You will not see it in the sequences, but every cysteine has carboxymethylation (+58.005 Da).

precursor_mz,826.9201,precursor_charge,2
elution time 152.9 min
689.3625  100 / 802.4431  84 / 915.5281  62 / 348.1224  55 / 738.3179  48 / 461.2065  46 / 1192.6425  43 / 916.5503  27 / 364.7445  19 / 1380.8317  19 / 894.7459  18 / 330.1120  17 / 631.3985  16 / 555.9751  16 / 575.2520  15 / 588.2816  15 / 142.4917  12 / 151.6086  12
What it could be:
- (+27.99)-STMINYLLGLENTR, low, 40%
Fragment annotation: 689.3625: y6 | 802.4431: y7 | 915.5281: y8 | 1192.6425: y10 | 348.1224: b3 | 461.2065: b4 | 575.2520: b5 | 738.3179: b6 | 330.1120: b3-H2O

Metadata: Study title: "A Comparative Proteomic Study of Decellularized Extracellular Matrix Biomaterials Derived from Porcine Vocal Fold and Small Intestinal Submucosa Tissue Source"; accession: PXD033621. The sample is from Sus scrofa. Recorded for this sample: material: vocal fold; treatment: decellularized. Protease for the digest: trypsin. Analysis was carried out on Orbitrap Fusion.